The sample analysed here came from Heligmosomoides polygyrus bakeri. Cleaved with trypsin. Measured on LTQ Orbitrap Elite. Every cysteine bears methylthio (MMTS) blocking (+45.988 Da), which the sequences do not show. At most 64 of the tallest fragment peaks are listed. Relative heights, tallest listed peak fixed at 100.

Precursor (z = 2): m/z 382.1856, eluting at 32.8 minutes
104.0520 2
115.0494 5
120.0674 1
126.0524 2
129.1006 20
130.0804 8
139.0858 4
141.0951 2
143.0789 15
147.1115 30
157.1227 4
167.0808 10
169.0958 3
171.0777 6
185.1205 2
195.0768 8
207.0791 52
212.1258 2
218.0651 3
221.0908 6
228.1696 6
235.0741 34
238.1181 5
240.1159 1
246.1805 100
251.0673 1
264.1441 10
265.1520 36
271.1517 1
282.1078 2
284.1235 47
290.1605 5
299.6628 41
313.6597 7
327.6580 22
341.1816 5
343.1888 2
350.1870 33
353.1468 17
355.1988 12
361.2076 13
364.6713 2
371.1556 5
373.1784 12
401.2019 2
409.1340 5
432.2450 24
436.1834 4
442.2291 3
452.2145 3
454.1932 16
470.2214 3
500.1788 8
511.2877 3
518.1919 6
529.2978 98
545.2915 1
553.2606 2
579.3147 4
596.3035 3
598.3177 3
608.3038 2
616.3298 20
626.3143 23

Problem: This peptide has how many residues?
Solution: It contains 7 residues.

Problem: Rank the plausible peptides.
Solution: M(+15.99)SPADVK
Confidence in the match: 99%

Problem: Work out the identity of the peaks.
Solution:
mz,ion
246.1805,y2
529.2978,y5
207.0791,a2
284.1235,PAD internal
299.6628,y6-H2O++
265.1520,y5++
235.0741,b2
350.1870,precursor-CH4SO++
147.1115,y1
432.2450,y4
616.3298,y6
129.1006,y1-H2O
454.1932,b5-CH4SO
361.2076,y3
373.1784,precursor-H2O++
500.1788,b5-H2O
228.1696,y2-H2O
518.1919,b5
171.0777,b2-CH4SO
371.1556,SPAD internal
169.0958,PA internal
598.3177,y6-H2O
511.2877,y5-H2O
104.0520,Imm-M
553.2606,b6-CH4SO

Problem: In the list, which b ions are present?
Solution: b2 and b5.

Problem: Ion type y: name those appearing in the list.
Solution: y1, y2, y3, y4, y5 and y6.

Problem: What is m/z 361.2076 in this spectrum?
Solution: m/z 361.2076 = y3; the last 3 residues (DVK), charge 1+.